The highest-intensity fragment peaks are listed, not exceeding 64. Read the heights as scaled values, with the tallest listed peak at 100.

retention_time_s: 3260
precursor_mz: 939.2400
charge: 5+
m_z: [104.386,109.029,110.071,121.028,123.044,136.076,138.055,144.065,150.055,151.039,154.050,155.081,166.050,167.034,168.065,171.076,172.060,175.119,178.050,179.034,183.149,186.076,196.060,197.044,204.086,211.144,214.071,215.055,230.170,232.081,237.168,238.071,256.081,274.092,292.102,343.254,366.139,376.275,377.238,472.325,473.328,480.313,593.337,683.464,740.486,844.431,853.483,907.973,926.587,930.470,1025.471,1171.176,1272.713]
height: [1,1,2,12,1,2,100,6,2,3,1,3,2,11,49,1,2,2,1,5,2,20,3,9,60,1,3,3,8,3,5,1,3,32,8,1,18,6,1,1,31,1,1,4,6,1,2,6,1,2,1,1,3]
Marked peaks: y1 +K(+229.16) (376.275), y2 +P (473.328), y2(2+) (237.168), y4 +PL (683.464), y5 +G (740.486), y7 +SV (926.587), b1 +(+229.16)-L (343.254), b2 +H (480.313), b8(2+) (593.337), oxonium HexNAc fragment (138.055), oxonium HexNAc fragment (144.065), oxonium HexNAc-2H2O (168.065), oxonium HexNAc-H2O (186.076), oxonium HexNAc (204.086), oxonium HexHexNAc (366.139), Y0(2+) (1171.176), Y1(2+) (1272.713), int GP (155.081), int PL-CO (183.149), int PL (211.144), immonium H (110.071), whole tag (230.170)
Candidate sequences:
* (+229.16)-LHINHNNLTESVGPLPK(+229.16) carrying about 2351 Da of N-glycan of unsettled composition: probable, 90%

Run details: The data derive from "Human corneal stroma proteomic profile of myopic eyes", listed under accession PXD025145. Origin (species): Homo sapiens. Sample conditions: run type: fraction series; material: corneal stroma tissue (surgical lenticule); clinical group: myopia; tmt channels: low myopia (3 pools) and high myopia (3 pools); fraction: fraction 8. Enzyme used for proteolysis: trypsin. Peptides were fragmented with HCD and the spectra were recorded on Q Exactive.